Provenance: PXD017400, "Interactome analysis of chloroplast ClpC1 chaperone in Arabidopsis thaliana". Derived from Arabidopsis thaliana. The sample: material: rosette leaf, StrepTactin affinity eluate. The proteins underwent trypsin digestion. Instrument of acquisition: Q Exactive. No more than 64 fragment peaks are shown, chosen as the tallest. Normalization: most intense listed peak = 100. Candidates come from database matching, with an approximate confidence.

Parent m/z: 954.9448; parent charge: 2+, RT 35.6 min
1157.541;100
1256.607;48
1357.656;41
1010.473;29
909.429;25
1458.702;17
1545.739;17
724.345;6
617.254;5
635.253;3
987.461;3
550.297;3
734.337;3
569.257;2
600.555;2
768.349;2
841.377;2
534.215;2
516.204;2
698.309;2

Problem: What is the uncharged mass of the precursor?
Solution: 1907.875 Da. Working: subtract the proton mass 1.00728 from the m/z, then multiply by 2.

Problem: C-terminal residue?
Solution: R, that is, arginine.

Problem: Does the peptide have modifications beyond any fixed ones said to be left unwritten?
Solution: Affirmative: propionamide on C12.

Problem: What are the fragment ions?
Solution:
mz,ion
550.30,y4
724.35,y5 +C(+71.04)
909.43,y7 +GQ
1010.47,y8 +T
1157.54,y9 +F
1256.61,y10 +V
1357.66,y11 +T
1458.70,y12 +T
1545.74,y13 +S
534.22,b5-H2O
734.34,b7-H2O

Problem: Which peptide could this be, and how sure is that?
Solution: FSESTTVFTGQC(+71.04)FIDR, 90%

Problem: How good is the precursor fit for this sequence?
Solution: Theoretical m/z = 954.9435, thus error = +1.4 ppm.

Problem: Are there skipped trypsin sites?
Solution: Missed cleavages: none.

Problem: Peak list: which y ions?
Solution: y4, y5, y7, y8, y9, y10, y11, y12 and y13.